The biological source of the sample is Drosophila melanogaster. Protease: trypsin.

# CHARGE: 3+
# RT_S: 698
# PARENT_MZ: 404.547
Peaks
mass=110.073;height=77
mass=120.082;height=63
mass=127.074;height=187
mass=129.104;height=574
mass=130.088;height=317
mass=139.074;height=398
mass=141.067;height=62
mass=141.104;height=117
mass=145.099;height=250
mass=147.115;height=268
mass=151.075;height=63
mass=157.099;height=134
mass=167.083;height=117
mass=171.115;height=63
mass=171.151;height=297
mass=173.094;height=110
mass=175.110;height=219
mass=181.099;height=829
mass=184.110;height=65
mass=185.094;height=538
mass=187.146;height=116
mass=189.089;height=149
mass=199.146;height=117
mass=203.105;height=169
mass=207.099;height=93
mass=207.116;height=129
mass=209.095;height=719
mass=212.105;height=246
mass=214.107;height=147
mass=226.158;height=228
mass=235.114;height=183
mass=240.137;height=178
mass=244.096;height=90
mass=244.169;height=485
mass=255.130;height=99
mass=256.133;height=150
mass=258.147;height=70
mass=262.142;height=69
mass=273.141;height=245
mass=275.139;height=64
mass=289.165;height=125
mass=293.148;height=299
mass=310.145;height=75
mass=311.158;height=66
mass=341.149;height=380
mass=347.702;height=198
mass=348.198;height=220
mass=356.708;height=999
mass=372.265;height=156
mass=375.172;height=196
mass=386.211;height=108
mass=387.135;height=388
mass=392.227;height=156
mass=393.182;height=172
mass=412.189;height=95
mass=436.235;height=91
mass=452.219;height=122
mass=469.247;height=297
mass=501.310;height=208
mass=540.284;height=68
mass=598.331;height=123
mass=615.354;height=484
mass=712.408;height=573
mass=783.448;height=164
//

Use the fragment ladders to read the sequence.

Taking the precursor at m/z 404.547 with its charge of 3+, we get a neutral mass of 1210.619 Da.

Starting from water plus a proton (19.018), the y series reads from the C-terminus:
y1 147.115: +128.097 = K
y2 244.169: +97.054 = P
y3 372.265: +128.096 = K
y4 501.310: +129.045 = E
y5 615.354: +114.044 = N
y6 712.408: +97.054 = P
y7 783.448: +71.040 = A
Difference between MH+ and the last y ion: 428.18 = a gap that this step does not resolve

These steps get as far as [428.18 Da]APNEKPK, leaving the gaps open.

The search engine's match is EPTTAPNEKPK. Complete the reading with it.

428.18: EPTT, 428.191 by calculation
Peptide mass: 1210.619 Da (calculated).

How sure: 0.99
Interpreted peaks: y1-H2O (129.104), y1-NH3 (130.088), y1 (147.115), b2-H2O (209.095), y2-H2O (226.158), y2 (244.169), b3-H2O (310.145), internal PNE (341.149), y6-H2O^2+ (347.702), y6-NH3^2+ (348.198), y6^2+ (356.708), y3 (372.265), y7^2+ (392.227), internal APNE (412.189), internal PNEK (469.247), y4 (501.310), y5-NH3 (598.331), y5 (615.354), y6 (712.408), y7 (783.448)